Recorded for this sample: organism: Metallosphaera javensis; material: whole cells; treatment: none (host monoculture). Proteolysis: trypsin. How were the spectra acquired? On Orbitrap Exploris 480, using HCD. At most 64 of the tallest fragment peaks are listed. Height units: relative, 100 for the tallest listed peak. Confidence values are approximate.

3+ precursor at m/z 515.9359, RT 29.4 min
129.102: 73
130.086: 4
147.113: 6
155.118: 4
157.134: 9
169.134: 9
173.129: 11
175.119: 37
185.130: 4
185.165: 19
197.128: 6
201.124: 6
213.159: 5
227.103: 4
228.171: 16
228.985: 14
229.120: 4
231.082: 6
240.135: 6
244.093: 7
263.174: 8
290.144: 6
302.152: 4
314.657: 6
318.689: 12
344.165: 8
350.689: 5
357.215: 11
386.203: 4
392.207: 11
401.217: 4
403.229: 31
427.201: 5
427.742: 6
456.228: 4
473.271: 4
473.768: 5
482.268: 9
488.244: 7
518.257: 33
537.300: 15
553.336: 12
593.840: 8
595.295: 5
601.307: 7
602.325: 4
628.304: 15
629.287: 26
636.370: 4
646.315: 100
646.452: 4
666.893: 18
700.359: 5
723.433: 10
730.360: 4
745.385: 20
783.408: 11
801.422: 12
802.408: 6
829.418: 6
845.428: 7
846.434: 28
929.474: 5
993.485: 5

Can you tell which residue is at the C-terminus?
Arginine, written R.

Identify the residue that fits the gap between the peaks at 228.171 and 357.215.
It works out to 129.044, which fits glutamate (E) (residue mass 129.043).

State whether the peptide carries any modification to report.
Yes, this peptide carries oxidation on M6.

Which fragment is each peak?
- 175.119: y1
- 290.144: y2
- 403.229: y3
- 518.257: y4
- 646.315: y5
- 745.385: y6
- 846.434: y7
- 595.295: y10(2+)
- 228.171: b2
- 357.215: b3
- 553.336: b5
- 350.689: b6(2+)
- 801.422: b7
- 401.217: b7(2+)
- 386.203: y3-NH3
- 628.304: y5-H2O
- 629.287: y5-NH3
- 314.657: y5-H2O(2+)
- 829.418: y7-NH3
- 929.474: y8-CH4SO
- 636.370: b6-CH4SO
- 783.408: b7-H2O
- 392.207: b7-H2O(2+)
- 169.134: int PV-CO
- 173.129: int TV-CO
- 197.128: int PV
- 201.124: int TV
- 227.103: int EP
- 229.120: int DL
- 244.093: int QD
- 344.165: int PVM(ox)

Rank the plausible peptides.
VKEPVM(ox)TVQDLDR (confidence 99%)

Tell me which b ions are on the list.
b2, b3, b5, b6 and b7.